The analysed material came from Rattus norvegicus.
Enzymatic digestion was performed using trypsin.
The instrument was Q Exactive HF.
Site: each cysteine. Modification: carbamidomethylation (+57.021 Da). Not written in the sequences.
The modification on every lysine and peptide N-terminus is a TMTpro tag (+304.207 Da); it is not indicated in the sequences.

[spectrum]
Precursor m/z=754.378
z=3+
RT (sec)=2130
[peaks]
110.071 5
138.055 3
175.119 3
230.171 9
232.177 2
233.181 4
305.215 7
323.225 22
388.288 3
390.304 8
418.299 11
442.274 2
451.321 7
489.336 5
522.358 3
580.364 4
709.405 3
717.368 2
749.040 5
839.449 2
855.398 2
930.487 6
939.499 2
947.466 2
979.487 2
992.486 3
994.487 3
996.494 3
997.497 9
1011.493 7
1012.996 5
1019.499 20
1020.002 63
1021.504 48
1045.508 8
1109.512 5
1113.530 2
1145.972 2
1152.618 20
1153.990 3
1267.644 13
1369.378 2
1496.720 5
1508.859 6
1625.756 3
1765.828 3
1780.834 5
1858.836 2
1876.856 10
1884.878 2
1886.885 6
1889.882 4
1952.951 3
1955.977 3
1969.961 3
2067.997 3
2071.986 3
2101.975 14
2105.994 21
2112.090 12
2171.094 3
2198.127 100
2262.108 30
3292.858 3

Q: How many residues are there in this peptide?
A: Peptide length = 14 residues.

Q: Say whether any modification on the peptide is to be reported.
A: Yes, it bears oxidation on M3.

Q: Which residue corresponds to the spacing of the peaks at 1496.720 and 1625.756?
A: The distance between the peaks is 129.036, which fits the residue mass of glutamate (E), 129.043.

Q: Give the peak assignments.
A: 451.321 (y1), 580.364 (y2), 709.405 (y3), 939.499 (y5), 1152.618 (y7), 1267.644 (y8), 1496.720 (y10), 1625.756 (y11), 418.299 (b1), 489.336 (b2), 994.487 (b6), 1109.512 (b7), 930.487 (b6-CH4SO), 1045.508 (b7-CH4SO), 390.304 (a1), 305.215 (tag ion)

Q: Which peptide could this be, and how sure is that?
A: IAM(ox)ENDDGRTEEEK 99%